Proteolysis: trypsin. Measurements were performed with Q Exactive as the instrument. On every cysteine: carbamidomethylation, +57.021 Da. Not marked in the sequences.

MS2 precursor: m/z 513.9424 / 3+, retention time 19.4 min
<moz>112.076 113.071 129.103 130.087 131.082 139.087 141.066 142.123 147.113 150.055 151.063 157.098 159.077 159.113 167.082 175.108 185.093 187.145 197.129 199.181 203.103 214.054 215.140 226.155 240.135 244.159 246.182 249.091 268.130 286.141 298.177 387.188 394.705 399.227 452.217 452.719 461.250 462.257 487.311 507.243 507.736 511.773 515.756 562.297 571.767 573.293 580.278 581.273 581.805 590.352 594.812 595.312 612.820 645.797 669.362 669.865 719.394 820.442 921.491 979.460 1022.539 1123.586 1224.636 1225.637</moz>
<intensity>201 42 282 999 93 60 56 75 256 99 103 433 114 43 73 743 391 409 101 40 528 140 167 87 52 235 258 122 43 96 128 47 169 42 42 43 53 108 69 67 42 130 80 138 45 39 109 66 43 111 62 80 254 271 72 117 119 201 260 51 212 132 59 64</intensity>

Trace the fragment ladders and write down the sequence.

At charge 3+, a precursor m/z of 513.9424 gives a neutral mass of 1538.805 Da.

y ladder as read from the C-terminus, with water plus a proton (19.018) as the base:
y1 147.113: +128.095 = K
y2 246.182: +99.069 = V
y4 462.257: +216.075 = possibly D + T, or E + S (order not shown)
y5 590.352: +128.095 = K
y6 719.394: +129.042 = E
y7 820.442: +101.048 = T
y8 921.491: +101.049 = T
y9 1022.539: +101.048 = T
y10 1123.586: +101.047 = T
y11 1224.636: +101.050 = T
Intact peptide (MH+) less the final y ion: 315.18 = a stretch of undetermined residues

Result: (315.18 Da)TTTTTEK(216.075 Da)VK, incomplete where a mass is shown.

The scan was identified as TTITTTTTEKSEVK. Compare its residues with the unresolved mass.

315.18 = TTI (calculated 315.179)
216.075 = SE (calculated 216.075)
Peptide mass: 1538.804 Da (calculated).

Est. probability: 0.99
Explained peaks:
ion	m/z
y1+	147.113
y2+	246.182
y4+	462.257
y5+	590.352
y6+	719.394
y7+	820.442
y8+	921.491
y8++	461.250
y9+	1022.539
y9++	511.773
y10+	1123.586
y10++	562.297
y11+	1224.636
y11++	612.820
y12++	669.362
b2+	203.103
y1-H2O+	129.103
y1-NH3+	130.087
b2-H2O+	185.093
b3-H2O+	298.177
b4-H2O+	399.227
a2+	175.108
int TI-CO	187.145
int TI-H2O	197.129
int TI	215.140
y12++ isotope	669.865
y11+ isotope	1225.637